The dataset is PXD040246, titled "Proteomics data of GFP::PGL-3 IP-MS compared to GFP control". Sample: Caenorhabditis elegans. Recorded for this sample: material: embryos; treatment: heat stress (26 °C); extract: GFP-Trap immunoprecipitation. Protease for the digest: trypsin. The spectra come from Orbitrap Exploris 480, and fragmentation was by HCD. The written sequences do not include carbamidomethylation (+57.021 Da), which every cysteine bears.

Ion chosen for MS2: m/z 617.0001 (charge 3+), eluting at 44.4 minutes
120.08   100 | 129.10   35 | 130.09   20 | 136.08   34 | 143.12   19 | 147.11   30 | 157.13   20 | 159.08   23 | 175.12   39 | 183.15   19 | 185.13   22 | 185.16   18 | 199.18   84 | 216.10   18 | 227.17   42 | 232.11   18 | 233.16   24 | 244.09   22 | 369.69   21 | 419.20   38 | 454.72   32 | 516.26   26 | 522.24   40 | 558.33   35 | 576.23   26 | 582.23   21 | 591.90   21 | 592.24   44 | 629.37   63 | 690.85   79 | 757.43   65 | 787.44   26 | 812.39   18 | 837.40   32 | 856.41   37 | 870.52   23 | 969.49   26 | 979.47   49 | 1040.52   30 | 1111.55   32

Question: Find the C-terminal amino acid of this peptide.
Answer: It is arginine (R).

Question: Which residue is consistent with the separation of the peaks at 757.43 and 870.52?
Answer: gap=113.09; residue=leucine or isoleucine (L/I); residue mass=113.08

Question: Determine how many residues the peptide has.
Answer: 17 amino acid residues.

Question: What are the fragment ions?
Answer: y1 +R (175.12), y5 (558.33), y6 +A (629.37), y7 +Q (757.43), y8 +L (870.52), b4 (522.24), b7 +PFA (837.40), b7^2 (419.20), b8^2 +A (454.72), b9 +A (979.47), Imm-F (120.08)

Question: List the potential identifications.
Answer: HQQQPFAAALQAAALQR
Match confidence: 0.99

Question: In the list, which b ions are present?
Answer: b4, b7, b8 and b9.

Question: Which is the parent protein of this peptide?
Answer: RNA-binding protein asd-2 (asd-2, G5EFF1), residues 271 to 287.

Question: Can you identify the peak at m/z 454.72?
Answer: The ion b8^2 accounts for m/z 454.72: the first 8 residues (HQQQPFAA), charge 2+.

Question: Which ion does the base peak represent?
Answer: mz=120.08; ion=Imm-F; description=the immonium ion of phenylalanine